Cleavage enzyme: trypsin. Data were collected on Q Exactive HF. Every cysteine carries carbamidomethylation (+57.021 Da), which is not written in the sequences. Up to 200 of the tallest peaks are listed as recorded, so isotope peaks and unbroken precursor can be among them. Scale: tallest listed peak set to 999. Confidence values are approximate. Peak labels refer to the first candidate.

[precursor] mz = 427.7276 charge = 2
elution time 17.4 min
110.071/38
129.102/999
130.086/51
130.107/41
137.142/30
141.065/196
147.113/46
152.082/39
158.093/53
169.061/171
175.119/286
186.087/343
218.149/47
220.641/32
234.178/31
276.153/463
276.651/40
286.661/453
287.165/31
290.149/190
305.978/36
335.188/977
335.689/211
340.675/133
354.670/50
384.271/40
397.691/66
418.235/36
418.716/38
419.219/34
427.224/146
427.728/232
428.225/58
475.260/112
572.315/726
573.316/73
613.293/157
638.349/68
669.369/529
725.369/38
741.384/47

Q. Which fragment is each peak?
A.
175.119 → y1 +R
290.149 → y2 +D
475.260 → y4 +GK
572.315 → y5 +P
286.661 → y5²⁺
669.369 → y6 +P
335.188 → y6²⁺
186.087 → b2 +AN
340.675 → b7²⁺
169.061 → b2-NH3
158.093 → a2
427.728 → parent²⁺
287.165 → y5²⁺ M+1
335.689 → y6²⁺ M+1
573.316 → y5 M+1

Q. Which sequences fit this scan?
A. ANPPGKDR
Estimated probability: 0.99
Other contenders: none close

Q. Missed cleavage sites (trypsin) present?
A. 1 missed, following K6.

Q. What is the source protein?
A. Spectrin beta chain, non-erythrocytic 2 (SPTBN2, O15020), residues 921 to 928.

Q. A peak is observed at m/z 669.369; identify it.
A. Identity of m/z 669.369: y6 - the last 6 residues (PPGKDR), charge 1+.

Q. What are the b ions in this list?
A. b2 and b7.